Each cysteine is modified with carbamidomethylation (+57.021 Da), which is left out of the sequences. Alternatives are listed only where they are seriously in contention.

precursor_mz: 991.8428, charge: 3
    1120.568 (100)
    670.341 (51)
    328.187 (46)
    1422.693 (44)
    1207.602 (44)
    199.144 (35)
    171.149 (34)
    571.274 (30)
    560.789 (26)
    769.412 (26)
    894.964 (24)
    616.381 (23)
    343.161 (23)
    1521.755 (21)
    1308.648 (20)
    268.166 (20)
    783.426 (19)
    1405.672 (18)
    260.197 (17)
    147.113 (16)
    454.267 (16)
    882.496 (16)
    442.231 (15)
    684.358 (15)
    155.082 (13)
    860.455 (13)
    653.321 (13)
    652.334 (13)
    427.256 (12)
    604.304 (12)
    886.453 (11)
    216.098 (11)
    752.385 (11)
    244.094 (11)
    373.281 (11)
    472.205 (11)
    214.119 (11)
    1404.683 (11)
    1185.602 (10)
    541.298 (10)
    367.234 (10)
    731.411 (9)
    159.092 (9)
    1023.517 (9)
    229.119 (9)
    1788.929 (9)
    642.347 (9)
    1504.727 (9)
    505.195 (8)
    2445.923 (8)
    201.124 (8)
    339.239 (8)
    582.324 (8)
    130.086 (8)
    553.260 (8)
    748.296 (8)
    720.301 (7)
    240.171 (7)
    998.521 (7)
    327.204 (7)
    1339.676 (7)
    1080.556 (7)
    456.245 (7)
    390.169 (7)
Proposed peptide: VVEVNEVLSESPGLVNTSPYEDGWIIK
ID confidence: 99%
Mass error: +1.6 ppm | Share of listed intensity explained: 88% | Observed mass: 2972.507 Da | Order taken from the database: S9-S11, P12-G13, G23-W24
Ions assigned: {"y_1-NH3": 130.086, "y_1": 147.113, "int. PG": 155.082, "immonium W": 159.092, "a_2": 171.149, "b_2": 199.144, "int. LS": 201.124, "int. VN": 214.119, "int. NT": 216.098, "int. VE": 229.119, "int. NE": 244.094, "y_2": 260.197, "int. PGL": 268.166, "int. LVN": 327.204, "b_3": 328.187, "int. EVN": 343.161, "int. PGLV": 367.234, "y_3": 373.281, "int. PYE": 390.169, "b_4": 427.256, "int. VEVN": 442.231, "int. NEVL": 456.245, "int. EVNE": 472.205, "int. PYED": 505.195, "b_5": 541.298, "y_9++": 560.789, "int. PGLVNT": 582.324, "y_10++": 604.304, "y_5": 616.381, "a_6": 642.347, "b_6-H2O": 652.334, "b_6-NH3": 653.321, "b_6": 670.341, "y_6": 731.411, "int. PYEDGW": 748.296, "b_7-NH3": 752.385, "b_7": 769.412, "y_7": 860.455, "b_8": 882.496, "y_16-NH3++": 886.453, "y_16++": 894.964, "y_8": 1023.517, "b_10-H2O": 1080.556, "y_9": 1120.568, "b_11": 1185.602, "y_10": 1207.602, "y_11": 1308.648, "b_13": 1339.676, "y_12-H2O": 1404.683, "y_12-NH3": 1405.672, "y_12": 1422.693, "y_13-NH3": 1504.727, "y_13": 1521.755, "y_16": 1788.929}

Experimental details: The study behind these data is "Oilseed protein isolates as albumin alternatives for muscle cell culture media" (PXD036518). Experimental condition: organism: Brassica napus; material: rapeseed protein isolate; extract: alkaline extraction, acid precipitation, soluble at pH 7.2, ultrafiltration 3 kDa. The digest was prepared with trypsin. Peptides were fragmented with HCD and the spectra were recorded on Orbitrap Exploris 480.